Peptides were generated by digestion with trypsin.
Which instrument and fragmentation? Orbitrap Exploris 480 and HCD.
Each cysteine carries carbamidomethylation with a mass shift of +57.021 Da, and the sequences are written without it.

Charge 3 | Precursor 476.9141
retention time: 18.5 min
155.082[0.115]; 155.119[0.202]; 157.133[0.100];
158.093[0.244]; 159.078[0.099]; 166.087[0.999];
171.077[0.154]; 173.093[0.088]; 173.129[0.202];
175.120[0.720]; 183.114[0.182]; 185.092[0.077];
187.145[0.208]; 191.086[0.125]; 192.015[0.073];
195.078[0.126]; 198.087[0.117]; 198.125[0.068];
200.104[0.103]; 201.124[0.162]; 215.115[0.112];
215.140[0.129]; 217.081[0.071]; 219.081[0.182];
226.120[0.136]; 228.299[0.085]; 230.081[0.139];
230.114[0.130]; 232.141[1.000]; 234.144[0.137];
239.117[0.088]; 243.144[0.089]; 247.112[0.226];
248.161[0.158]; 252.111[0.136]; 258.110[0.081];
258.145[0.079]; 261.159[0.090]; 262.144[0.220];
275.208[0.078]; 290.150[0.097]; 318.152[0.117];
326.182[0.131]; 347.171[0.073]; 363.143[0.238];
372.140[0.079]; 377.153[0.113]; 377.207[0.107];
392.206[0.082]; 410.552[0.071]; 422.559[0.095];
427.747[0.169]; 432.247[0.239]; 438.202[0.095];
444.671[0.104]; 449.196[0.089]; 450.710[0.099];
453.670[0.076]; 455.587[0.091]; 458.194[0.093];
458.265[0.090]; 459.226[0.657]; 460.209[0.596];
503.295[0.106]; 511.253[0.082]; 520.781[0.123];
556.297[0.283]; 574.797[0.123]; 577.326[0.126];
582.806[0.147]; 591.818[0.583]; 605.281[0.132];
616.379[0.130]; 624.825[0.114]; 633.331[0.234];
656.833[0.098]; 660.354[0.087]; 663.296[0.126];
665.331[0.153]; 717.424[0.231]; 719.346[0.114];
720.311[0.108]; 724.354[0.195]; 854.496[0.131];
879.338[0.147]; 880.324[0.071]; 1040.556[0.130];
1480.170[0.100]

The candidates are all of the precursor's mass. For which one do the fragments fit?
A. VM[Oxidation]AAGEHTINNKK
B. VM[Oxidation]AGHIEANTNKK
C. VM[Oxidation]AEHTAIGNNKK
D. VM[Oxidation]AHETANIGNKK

The answer is A. Number of matched b and y ions: 13 for A, 6 for B, 7 for C and 6 for D.

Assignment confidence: 99%
What each peak is: 183.114 b2-CH4SO; 247.112 b2; 275.208 y2; 318.152 b3; 427.747 y7^2+; 503.295 y4; 511.253 b6-CH4SO; 520.781 y9^2+; 556.297 y10^2+; 582.806 y11-H2O^2+; 591.818 y11^2+; 616.379 y5; 665.331 y12^2+; 717.424 y6; 854.496 y7; 1040.556 y9